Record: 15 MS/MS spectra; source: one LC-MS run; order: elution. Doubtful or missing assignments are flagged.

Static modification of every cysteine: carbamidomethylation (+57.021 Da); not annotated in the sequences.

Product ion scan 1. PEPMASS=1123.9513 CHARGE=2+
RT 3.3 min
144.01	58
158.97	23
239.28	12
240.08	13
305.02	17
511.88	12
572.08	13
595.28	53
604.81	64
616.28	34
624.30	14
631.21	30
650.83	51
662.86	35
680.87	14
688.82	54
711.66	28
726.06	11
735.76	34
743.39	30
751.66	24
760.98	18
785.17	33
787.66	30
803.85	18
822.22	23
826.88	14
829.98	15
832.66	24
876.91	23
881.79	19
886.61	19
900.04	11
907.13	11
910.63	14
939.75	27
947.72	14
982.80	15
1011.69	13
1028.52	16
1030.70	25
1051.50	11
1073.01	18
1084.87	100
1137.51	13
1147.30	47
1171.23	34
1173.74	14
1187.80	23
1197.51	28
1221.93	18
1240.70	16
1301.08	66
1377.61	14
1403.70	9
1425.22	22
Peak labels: none
Rank 1: not identified

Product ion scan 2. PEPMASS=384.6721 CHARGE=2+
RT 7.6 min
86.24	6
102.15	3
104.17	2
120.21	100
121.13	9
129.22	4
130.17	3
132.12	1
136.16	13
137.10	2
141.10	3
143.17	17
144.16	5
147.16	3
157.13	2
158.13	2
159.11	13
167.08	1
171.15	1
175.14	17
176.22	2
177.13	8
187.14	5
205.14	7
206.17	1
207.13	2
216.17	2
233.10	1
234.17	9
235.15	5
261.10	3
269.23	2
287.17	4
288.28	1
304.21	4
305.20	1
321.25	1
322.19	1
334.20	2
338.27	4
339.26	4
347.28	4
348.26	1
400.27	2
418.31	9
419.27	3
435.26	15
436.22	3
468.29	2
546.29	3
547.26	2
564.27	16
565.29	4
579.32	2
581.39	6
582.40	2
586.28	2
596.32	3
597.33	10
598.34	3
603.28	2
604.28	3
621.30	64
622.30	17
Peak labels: none
Rank 1: not identified

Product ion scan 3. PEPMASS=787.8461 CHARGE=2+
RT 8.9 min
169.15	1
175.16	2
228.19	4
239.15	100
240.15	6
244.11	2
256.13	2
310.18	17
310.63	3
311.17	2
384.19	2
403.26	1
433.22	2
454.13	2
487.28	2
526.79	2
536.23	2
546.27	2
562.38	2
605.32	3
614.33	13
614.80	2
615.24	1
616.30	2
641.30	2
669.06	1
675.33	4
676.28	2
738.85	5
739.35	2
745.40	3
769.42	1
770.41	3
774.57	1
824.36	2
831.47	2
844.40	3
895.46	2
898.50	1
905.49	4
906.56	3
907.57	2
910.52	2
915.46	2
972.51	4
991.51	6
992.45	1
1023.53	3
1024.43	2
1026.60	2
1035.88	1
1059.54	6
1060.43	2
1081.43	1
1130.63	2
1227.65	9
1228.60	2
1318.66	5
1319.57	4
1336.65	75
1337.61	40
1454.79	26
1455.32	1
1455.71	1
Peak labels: none
Rank 1: no peptide assigned

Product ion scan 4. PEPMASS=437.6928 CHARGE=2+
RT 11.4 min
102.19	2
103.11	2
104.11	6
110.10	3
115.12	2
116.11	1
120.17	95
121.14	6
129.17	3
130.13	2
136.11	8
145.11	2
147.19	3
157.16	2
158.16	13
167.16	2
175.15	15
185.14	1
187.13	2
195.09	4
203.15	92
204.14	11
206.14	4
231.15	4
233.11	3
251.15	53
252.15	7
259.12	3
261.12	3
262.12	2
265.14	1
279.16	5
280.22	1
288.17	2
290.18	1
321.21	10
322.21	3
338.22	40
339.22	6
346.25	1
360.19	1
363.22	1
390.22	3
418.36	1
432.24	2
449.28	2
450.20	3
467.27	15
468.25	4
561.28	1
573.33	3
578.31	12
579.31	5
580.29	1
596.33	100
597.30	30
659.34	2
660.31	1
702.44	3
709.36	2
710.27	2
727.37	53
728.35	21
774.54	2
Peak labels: none
Rank 1: unidentified

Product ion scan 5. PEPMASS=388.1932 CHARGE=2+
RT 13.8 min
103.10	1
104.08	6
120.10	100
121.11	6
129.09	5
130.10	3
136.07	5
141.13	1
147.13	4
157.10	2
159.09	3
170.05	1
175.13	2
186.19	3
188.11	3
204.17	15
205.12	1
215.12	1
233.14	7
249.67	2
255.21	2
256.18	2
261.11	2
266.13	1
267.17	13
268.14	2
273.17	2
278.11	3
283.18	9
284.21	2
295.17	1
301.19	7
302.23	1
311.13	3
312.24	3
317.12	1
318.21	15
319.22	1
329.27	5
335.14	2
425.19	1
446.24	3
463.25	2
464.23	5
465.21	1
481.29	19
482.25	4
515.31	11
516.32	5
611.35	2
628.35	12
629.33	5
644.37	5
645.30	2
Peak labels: none
Rank 1: not identified

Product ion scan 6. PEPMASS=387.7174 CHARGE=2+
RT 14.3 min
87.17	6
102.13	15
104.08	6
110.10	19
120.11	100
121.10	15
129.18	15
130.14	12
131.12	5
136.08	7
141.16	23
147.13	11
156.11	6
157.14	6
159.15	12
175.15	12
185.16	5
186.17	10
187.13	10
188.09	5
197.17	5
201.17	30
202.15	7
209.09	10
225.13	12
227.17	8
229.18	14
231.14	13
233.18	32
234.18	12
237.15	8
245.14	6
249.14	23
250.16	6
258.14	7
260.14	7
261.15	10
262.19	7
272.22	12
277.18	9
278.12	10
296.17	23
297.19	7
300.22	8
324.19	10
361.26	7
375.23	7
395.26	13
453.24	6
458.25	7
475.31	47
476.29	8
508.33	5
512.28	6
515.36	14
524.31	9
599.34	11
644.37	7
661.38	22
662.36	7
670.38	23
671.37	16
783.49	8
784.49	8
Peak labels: none
Rank 1: not identified

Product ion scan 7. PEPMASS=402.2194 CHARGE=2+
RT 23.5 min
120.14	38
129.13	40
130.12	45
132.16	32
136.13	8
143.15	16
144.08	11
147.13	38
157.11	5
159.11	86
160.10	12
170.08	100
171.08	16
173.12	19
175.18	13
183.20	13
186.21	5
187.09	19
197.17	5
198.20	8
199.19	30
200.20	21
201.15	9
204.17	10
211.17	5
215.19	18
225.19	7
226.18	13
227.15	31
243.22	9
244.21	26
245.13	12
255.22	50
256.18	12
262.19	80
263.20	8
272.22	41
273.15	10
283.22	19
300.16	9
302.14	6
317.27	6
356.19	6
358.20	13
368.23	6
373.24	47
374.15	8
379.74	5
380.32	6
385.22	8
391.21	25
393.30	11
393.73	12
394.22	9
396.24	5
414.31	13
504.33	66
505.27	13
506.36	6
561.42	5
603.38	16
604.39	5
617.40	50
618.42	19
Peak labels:
y(1)-H2O	129.13
y(1)	147.13
a(2)	159.11
b(2)	187.09
y(2)-H2O	244.21
y(2)	262.19
a(3)	272.22
b(3)	300.16
y(3)-H2O	358.20
prec-H2O++	393.30
y(4)	504.33
y(4) 13C	505.27
y(5)	617.40
y(5) 13C	618.42
Rank 1: DAIKNDK
Confidence: 30%

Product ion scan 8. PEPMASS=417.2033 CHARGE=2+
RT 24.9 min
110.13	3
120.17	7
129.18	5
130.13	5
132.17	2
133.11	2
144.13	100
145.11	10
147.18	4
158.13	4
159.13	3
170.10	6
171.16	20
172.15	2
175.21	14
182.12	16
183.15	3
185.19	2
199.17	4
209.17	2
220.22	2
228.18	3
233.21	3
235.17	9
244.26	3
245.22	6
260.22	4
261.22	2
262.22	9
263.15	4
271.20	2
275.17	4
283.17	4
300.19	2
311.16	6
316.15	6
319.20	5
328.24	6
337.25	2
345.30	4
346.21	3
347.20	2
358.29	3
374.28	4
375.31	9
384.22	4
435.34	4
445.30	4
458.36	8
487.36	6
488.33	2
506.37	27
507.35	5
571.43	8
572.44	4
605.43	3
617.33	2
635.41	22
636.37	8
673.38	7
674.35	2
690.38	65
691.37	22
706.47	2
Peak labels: none
Rank 1: no peptide assigned

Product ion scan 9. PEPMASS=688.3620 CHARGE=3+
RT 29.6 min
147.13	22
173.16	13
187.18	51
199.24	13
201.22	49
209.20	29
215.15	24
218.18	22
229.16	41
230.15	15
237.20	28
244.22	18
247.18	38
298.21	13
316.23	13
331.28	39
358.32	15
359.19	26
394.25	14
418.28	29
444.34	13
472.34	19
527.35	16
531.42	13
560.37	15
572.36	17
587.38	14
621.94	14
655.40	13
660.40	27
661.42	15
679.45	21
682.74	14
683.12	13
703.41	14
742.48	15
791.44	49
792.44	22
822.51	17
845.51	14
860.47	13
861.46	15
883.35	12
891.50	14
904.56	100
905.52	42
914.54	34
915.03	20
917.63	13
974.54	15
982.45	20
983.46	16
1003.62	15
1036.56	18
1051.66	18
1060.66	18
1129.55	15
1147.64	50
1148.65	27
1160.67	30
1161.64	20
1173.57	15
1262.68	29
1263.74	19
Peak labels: none
Rank 1: no confident match

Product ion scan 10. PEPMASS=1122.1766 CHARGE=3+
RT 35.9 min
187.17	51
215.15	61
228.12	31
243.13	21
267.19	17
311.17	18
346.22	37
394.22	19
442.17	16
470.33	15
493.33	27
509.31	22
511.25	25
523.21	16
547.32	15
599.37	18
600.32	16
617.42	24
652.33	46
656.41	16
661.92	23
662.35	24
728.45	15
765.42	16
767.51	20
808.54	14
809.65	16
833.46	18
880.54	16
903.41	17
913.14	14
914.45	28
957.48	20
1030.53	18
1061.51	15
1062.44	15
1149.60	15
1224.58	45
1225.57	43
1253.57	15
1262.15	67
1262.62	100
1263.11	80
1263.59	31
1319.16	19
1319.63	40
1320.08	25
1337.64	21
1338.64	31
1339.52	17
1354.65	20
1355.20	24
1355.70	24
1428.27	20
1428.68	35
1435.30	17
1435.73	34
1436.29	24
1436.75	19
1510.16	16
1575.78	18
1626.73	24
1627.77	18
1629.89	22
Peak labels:
a(2)	187.17
b(2)	215.15
b(3)	346.22
b(4)	509.31
y(5)	547.32
y(16)+++	617.42
b(5)	656.41
y(21)+++	809.65
y(24)+++	903.41
y(18)++	1062.44
b(11)-NH3	1224.58
b(11)-NH3 13C	1225.57
y(22)++	1262.15
y(23)++	1319.16
y(24)++	1354.65
y(25)++	1428.27
y(26)++	1510.16
Rank 1: TIMYFANPESSCLVEQDEEPPHELDVDAK at M+1
Confidence: 90%
Modified residues: only the fixed ones
Monoisotopic mass: 3362.4959 Da
Backbone bonds with an ion: 10 of 28

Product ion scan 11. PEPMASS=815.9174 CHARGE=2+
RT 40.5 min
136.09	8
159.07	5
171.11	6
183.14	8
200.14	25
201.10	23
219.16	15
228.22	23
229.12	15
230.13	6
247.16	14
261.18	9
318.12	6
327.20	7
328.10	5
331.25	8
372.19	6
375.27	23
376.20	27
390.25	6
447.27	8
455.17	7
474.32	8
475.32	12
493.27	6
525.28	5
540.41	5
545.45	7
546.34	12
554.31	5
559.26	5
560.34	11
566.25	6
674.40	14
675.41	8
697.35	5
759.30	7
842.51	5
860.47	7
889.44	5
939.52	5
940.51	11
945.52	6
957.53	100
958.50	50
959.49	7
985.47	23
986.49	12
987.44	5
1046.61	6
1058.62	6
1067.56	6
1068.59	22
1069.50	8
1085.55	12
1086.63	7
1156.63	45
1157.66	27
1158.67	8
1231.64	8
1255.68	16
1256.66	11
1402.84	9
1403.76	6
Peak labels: none
Rank 1: not identified

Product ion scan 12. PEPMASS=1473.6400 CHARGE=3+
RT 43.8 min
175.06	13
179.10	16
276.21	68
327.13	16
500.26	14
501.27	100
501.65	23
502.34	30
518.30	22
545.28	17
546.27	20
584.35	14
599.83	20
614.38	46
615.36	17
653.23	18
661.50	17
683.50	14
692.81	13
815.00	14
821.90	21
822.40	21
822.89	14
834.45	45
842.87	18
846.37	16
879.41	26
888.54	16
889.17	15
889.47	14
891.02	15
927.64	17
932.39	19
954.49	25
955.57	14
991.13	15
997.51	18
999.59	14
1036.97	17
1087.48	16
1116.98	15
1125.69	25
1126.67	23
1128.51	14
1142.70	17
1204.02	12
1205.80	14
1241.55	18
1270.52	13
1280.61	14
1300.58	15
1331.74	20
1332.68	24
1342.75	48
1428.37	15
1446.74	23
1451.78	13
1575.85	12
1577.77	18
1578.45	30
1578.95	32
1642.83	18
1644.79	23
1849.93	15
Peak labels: none
Rank 1: no peptide assigned

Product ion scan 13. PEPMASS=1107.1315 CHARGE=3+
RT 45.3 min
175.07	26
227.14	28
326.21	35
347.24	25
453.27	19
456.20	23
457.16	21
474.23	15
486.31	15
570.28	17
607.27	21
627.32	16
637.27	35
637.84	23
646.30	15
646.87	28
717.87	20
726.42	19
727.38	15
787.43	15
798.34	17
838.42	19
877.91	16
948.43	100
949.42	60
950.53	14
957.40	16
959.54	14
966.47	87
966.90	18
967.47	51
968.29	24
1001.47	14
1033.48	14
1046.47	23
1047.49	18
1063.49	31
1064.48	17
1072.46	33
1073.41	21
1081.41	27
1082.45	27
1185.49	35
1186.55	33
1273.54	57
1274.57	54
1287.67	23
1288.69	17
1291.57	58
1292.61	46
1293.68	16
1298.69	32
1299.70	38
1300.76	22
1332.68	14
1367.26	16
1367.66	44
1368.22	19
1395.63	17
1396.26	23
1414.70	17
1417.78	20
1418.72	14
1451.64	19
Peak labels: none
Rank 1: unknown

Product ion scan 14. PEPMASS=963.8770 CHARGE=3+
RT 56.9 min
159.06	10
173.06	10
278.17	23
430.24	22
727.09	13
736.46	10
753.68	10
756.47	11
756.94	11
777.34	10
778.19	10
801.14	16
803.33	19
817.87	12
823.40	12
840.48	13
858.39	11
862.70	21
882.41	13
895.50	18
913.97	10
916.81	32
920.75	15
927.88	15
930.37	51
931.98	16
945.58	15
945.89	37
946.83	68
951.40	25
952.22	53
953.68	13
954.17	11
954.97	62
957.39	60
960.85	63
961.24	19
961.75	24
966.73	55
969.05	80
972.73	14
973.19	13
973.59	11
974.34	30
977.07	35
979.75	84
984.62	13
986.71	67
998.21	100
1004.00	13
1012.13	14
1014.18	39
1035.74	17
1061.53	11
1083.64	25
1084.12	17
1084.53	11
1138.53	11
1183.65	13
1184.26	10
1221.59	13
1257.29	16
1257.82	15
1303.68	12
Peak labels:
b(2)	278.17
b(7)-H2O	803.33
y(9)-NH3	858.39
y(10)	974.34
y(19)++	984.62
y(21)++	1083.64
y(23)++	1183.65
y(24)++	1257.29
Rank 1: YNVFSIPTLILLNKGEIVSQQVGAASK
Confidence: 55%

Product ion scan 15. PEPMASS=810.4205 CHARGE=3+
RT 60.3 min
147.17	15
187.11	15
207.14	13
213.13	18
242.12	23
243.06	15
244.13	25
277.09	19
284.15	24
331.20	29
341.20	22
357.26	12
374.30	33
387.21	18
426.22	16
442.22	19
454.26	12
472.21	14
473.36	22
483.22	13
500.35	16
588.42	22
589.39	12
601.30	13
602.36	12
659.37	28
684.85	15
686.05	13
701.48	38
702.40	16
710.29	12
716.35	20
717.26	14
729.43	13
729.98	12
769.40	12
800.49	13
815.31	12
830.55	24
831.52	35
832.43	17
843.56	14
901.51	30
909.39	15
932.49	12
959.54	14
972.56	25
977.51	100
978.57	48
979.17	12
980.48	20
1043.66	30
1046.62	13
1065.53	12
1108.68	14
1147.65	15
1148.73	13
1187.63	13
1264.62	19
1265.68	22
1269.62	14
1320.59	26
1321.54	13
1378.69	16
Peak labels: none
Rank 1: no peptide assigned

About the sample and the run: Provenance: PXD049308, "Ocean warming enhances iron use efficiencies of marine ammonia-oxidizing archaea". Sampled organism(s): Nitrosopumilus maritimus SCM1. Conditions of this sample: strain: SCM1; material: whole cells; medium: trace metal clean medium with 1 mM ammonia. Proteins were digested with trypsin. The mass spectrometer was Orbitrap Fusion. Expect fragment mass errors of up to 0.5 m/z.